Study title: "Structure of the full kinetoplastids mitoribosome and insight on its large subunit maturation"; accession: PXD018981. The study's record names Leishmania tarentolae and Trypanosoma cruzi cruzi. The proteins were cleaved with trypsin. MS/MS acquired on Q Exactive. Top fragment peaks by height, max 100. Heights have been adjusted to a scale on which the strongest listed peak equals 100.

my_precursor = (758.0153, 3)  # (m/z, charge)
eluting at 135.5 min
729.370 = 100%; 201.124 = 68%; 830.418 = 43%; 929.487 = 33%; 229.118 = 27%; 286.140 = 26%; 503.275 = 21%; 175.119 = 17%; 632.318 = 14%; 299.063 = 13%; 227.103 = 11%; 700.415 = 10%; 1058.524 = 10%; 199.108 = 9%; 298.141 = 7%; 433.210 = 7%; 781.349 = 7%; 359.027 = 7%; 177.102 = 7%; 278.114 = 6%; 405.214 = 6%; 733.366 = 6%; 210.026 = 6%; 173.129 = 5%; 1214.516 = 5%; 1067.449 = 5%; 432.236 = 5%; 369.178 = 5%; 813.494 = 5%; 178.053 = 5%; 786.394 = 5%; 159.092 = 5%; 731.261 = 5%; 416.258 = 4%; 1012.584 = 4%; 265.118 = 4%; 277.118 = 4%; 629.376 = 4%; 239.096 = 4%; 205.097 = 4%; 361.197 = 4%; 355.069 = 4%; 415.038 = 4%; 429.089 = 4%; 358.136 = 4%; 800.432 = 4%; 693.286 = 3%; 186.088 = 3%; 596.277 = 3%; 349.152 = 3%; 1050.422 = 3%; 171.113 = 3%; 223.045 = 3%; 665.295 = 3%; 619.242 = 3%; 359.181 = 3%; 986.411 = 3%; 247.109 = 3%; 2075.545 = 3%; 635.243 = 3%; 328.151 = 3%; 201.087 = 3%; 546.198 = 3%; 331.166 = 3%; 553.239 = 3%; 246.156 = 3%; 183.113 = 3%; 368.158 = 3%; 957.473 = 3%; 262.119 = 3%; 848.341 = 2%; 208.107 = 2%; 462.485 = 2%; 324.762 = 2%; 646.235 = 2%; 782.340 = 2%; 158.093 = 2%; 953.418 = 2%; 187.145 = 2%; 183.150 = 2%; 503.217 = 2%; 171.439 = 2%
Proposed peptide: DIGFYNAGDNFEVTPEAAWR - firm
Modifications: none
Formula: C103H142N26O33
Monoisotopic mass: 2271.0233 Da
Precursor mass error: +0.4 ppm
Share of listed intensity explained: 75%
Source protein: Mitochondrial RNA binding complex 1 subunit (LtaPh_2119400, A0A640KLW5)
Position in protein: 72-91
Measured neutral mass: 2271.024 Da
Residues whose order the peaks leave open: D1-I2, N6-A7, G8-D9
Matched peaks:
158.093 y1-NH3
159.092 imm W
171.113 internal IG
175.119 y1
177.102 internal GF-CO
186.088 internal NA
199.108 internal TP
201.087 internal EA
201.124 a2
205.097 internal GF
208.107 y3-NH3^2+
227.103 internal PE
229.118 b2
262.119 internal NF
277.118 internal FE
278.114 internal YN
286.140 b3
298.141 internal PEA
328.151 internal TPE
349.152 internal YNA
358.136 internal NAGD
361.197 y2
369.178 internal PEAA
405.214 a4
432.236 y3
433.210 b4
503.275 y4
596.277 b5
632.318 y5
693.286 b6-NH3
729.370 y6
781.349 b7
830.418 y7
929.487 y8
953.418 b9
1050.422 b10-NH3
1058.524 y9
1067.449 b10
1214.516 b11